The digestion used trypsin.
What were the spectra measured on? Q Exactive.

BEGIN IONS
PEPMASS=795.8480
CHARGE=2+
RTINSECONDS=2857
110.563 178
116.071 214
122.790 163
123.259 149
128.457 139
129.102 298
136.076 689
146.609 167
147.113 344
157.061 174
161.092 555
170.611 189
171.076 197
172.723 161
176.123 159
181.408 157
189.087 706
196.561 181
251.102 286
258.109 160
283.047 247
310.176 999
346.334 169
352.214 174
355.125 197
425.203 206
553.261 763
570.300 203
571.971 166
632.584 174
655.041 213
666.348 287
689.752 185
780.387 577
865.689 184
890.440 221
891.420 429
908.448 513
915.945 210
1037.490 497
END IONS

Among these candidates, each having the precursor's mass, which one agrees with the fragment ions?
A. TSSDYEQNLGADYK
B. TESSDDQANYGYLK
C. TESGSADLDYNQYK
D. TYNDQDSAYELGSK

Chosen: A (TSSDYEQNLGADYK). The number of matched b and y ions is 9 for A, 1 for B, 2 for C and 1 for D.

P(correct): 0.99
Fragment ions:
- 129.102: y(1)-H2O
- 136.076: imm. Y
- 147.113: y(1)
- 161.092: a(2)
- 171.076: b(2)-H2O
- 189.087: b(2)
- 258.109: b(3)-H2O
- 310.176: y(2)
- 425.203: y(3)
- 553.261: y(5)
- 666.348: y(6)
- 780.387: y(7)
- 890.440: y(8)-H2O
- 891.420: y(8)-NH3
- 908.448: y(8)
- 1037.490: y(9)